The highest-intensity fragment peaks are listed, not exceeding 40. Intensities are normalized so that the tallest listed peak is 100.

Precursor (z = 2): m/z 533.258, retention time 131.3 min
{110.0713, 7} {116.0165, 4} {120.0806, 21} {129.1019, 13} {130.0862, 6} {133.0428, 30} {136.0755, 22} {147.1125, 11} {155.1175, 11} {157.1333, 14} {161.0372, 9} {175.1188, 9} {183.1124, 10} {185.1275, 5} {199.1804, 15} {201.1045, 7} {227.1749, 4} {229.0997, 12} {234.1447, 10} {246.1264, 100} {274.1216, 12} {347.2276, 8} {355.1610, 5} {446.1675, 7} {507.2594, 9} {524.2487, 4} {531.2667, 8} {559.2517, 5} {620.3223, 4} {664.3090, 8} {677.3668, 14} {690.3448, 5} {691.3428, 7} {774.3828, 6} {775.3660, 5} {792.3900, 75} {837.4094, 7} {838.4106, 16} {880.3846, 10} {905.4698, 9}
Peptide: C(cam)LN(deam)GLC(cam)LSK - confident, 99%
Modifications: carbamidomethylation on C1, deamidation on N3 and carbamidomethylation on C6
Theoretical neutral mass: 1064.4995 Da
Intensity explained: 60%
Cleavages seen: 8 of 8
Protein: Suppressor of tumorigenicity 14 protein (ST14, Q9Y5Y6)
Position in protein: 574-582
Species: Homo sapiens
Peak annotations:
* 246.1264 = a(2)
* 792.3900 = y(7)
* 133.0428 = a(1)
* 677.3668 = y(6)
* 129.1019 = y(1)-H2O
* 274.1216 = b(2)
* 147.1125 = y(1)
* 234.1447 = y(2)
* 507.2594 = y(4)
* 905.4698 = y(8)
* 347.2276 = y(3)
* 446.1675 = b(4)
* 130.0862 = y(1)-NH3
* 774.3828 = y(7)-H2O
* 559.2517 = b(5)
* 775.3660 = y(7)-NH3
* 524.2487 = p-H2O 2+

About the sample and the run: Organism: Homo sapiens. Experimental condition: fraction: 04. Digestion enzyme: trypsin. Fragmentation | HCD.